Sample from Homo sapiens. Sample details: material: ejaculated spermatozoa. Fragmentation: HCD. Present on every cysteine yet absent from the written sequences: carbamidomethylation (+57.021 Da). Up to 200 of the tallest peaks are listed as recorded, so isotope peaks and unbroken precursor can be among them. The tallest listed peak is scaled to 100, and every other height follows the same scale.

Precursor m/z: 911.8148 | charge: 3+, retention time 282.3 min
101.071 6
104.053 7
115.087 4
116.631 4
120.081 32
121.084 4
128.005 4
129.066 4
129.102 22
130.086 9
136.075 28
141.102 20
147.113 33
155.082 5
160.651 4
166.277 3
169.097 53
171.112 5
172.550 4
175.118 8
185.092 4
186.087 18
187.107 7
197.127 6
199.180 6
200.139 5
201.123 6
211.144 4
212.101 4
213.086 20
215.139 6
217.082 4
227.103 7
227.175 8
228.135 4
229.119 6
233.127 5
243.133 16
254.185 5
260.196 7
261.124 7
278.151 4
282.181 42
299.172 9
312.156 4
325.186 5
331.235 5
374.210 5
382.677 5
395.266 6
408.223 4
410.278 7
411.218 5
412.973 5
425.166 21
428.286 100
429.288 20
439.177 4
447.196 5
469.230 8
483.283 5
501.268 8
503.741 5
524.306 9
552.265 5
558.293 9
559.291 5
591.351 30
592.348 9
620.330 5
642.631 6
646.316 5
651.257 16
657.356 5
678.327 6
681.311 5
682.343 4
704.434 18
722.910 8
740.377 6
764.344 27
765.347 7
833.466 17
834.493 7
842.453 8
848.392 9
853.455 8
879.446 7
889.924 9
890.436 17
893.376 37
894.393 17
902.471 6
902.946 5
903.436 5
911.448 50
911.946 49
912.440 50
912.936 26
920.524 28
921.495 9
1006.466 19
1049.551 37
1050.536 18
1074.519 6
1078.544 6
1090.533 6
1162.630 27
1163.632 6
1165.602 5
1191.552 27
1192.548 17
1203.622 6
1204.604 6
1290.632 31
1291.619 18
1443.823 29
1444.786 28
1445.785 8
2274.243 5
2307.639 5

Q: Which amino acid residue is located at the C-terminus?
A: K = lysine.

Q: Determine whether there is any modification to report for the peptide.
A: No, none.

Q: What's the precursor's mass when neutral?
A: The calculation (m/z − 1.00728) × 3 returns 2732.423 Da.

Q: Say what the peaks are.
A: 101.071 imm(Q) | 129.102 y1-H2O | 130.086 y1-NH3 | 136.075 imm(Y) | 141.102 internal PA-CO | 147.113 y1 | 169.097 internal PA | 171.112 internal IG | 185.092 a2 | 186.087 internal GQ | 197.127 internal VP | 199.180 internal LL-CO | 200.139 internal QV-CO | 213.086 b2 | 215.139 internal EL-CO | 217.082 internal ES | 227.103 internal PE | 227.175 internal LL | 228.135 internal QV | 233.127 internal YP-CO | 243.133 internal EL | 260.196 y2 | 261.124 internal YP | 282.181 internal PAL | 299.172 internal IGQ | 325.186 internal QVP | 331.235 y3 | 395.266 internal PALL | 410.278 y4-H2O | 425.166 b4 | 428.286 y4 | 429.288 y4 13C | 469.230 internal PELE | 524.306 internal PALLE | 552.265 internal PDPEL | 591.351 y5 | 651.257 b6 | 681.311 internal PDPELE | 704.434 y6 | 764.344 b7 | 765.347 b7 13C | 833.466 y7 | 893.376 b8 | 1006.466 b9 | 1049.551 y9 | 1162.630 y10 | 1163.632 y10 13C | 1191.552 b11 | 1192.548 b11 13C | 1290.632 b12 | 1443.823 y13

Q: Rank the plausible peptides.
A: PDPDPELEIGQVPALLESELYPALK 99%

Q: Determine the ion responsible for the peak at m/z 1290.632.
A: That's b12 at m/z 1290.632, in other words the first 12 residues (PDPDPELEIGQV), charge 1+.

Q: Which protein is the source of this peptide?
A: Spermatogenesis-associated protein 32 (SPATA32, Q96LK8), residues 58 to 82.

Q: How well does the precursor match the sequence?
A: m/z (calc) = 911.8126; error = +2.4 ppm.